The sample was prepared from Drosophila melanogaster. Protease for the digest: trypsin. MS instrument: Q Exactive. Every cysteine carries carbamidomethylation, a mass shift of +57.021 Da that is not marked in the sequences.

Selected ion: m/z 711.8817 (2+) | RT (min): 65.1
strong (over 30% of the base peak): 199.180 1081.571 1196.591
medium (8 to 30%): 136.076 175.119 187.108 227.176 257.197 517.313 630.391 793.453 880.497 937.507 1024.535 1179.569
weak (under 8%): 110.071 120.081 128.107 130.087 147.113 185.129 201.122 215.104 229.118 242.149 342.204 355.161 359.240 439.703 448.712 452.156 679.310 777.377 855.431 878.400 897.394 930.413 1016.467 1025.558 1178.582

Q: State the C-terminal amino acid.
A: Arginine [R].

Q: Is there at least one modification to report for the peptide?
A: No reportable modification.

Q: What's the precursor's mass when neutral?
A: It comes to 1421.749 Da, via (m/z − 1.00728) × 2.

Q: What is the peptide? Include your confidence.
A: LIDGSGSYLGTALR (confidence 99%)

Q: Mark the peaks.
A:
ion	m/z
y1	175.119
y3	359.240
y5	517.313
y6	630.391
y7	793.453
y8	880.497
y9	937.507
y10	1024.535
y11	1081.571
y12	1196.591
b2	227.176
b3	342.204
y12-H2O	1178.582
y12-NH3	1179.569
a2	199.180
internal AL	185.129
internal ID-CO	201.122
internal ID	229.118
Y immonium	136.076

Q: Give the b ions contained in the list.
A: b2 and b3.

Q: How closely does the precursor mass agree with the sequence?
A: Computed m/z 711.8830, giving -1.8 ppm error.